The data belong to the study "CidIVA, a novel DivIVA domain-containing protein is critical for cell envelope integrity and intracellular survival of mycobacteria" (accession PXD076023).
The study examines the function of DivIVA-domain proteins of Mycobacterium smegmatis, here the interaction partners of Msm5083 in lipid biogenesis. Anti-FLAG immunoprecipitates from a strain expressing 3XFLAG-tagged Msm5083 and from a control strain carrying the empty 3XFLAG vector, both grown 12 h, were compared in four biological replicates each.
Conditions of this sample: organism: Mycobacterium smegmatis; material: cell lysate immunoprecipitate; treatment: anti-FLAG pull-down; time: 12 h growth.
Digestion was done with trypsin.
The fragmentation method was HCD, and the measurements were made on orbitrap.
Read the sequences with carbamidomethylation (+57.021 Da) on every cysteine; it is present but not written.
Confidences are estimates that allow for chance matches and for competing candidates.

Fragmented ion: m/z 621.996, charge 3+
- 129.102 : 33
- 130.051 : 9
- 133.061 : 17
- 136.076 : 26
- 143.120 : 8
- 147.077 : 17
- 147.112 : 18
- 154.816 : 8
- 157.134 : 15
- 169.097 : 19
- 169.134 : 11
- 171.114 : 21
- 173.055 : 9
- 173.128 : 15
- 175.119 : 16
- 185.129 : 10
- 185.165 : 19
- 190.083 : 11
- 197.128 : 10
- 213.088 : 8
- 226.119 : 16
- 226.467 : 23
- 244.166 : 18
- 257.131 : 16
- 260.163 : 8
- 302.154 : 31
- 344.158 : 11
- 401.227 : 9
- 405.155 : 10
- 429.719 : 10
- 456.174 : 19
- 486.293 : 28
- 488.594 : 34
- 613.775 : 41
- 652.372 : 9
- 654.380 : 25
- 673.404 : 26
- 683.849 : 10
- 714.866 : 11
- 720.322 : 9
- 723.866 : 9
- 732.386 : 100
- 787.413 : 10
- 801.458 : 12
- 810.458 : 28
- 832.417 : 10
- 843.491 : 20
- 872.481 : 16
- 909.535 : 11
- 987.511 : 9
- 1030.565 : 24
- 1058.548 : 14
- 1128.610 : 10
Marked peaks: y(1)+ +R (175.12), y(6)+ (673.40), y(7)+ +H (810.46), y(8)+ +V (909.54), y(12)++ (683.85), y(13)++ +P (732.39), b(2)+ +IG (171.11), b(3)+ +M (302.15), b(4)+ +V (401.23), y(13)-NH3++ (723.87), a(2)+ (143.12), PQDD internal (456.17)
Candidates, best first:
  IGMVPQDDVVHGQLTVR (0.99)
Calculated mass: 1862.9673 Da
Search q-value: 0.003
Precursor neutral mass: 1862.966 Da